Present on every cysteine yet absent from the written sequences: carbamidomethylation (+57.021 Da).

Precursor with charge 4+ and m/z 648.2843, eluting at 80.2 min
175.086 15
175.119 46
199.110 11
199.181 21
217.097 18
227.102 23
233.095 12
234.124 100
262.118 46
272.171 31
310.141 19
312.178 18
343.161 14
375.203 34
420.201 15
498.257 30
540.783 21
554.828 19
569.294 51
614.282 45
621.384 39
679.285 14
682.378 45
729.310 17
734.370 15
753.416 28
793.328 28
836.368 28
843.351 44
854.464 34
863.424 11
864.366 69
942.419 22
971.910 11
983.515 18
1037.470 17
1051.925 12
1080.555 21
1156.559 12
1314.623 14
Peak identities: y1 +R 175.119, y3 +MN 420.201, y5 +GH 614.282, y6 +D 729.310, y7 +N 843.351, y8 +V 942.419, y10 +TL 1156.559, y12 +SA 1314.623, y17(2+) 971.910, y18(2+) +C 1051.925, b2 +NF 262.118, b3 +I 375.203, a2 234.124
Interpretation: NFILCTDDCHSATLVNDGHMNR (prob. 0.99)
Calculated mass: 2589.1159 Da
Share of listed intensity explained: 38%
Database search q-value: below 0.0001
Protein's organism: Ruegeria pomeroyi
Neutral mass: 2589.108 Da
Order taken from the database: N1-F2, T6-H10, S11-A12, T13-L14, G18-H19, M20-N21

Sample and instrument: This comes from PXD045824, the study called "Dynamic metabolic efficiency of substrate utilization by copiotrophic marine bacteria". Species in the dataset: Alteromonas macleodii and Ruegeria pomeroyi DSS-3. Conditions of this sample: strain: DSS-3; material: cells; medium: glucose + acetate. Proteolytic enzyme: trypsin. The instrument used was Orbitrap Fusion.